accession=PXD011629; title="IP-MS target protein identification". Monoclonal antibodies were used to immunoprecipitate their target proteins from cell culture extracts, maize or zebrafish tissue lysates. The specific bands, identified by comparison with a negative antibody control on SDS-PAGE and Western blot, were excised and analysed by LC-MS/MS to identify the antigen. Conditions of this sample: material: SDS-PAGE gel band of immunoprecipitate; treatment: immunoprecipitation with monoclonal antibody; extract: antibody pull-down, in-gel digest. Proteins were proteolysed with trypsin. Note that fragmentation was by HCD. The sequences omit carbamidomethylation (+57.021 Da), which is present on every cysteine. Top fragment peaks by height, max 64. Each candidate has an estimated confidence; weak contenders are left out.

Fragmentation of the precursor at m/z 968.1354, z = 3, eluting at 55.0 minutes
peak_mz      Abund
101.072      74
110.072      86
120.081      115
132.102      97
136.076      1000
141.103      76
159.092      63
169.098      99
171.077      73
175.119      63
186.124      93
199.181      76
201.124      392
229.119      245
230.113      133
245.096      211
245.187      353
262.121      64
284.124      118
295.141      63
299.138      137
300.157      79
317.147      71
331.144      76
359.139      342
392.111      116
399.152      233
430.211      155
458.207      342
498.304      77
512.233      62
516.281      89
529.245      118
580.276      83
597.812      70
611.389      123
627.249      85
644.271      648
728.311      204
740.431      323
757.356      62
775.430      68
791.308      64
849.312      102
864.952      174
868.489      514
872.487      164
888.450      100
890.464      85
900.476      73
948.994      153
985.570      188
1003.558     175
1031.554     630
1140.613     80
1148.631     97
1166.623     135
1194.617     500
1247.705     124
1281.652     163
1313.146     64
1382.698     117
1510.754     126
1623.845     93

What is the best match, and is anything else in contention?
- ILRDIEQYYSTQIDEM[Oxidation]PM[Oxidation]NVADLI (0.99)

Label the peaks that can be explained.
136.08: Imm-Y; 644.27: PM[Oxidation]NVAD internal; 1031.55: b(8); 868.49: b(7); 1194.62: b(9); 201.12: DI-CO internal; 245.19: y(2); 458.21: PM[Oxidation]NV internal; 359.14: PM[Oxidation]N internal; 740.43: b(6); 229.12: DI internal; 245.10: M[Oxidation]P internal; 1003.56: a(8); 1281.65: b(10); 299.14: STQ-H2O internal; 1166.62: a(9); 230.11: TQ internal; 1510.75: b(12); 611.39: b(5); 529.25: PM[Oxidation]NVA internal; 1382.70: b(11); 392.11: DEM[Oxidation] internal; 888.45: y(8); 132.10: y(1); 1623.85: b(13); 516.28: b(8)++; 300.16: ADL internal; 498.30: b(4); 199.18: a(2); 101.07: Imm-Q; 317.15: STQ internal; 597.81: b(9)++

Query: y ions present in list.
y1, y2 and y8.

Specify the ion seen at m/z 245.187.
m/z 245.187, ion y(2), the last 2 residues (LI), charge 1+.

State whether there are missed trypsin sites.
The missed-cleavage count is 1, with no cut after R3.

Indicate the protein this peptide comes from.
Eukaryotic initiation factor 4A-III (eif4a3, Q7ZVA6, Danio rerio), residues 383 to 406 (other genes whose proteins hold it: 7).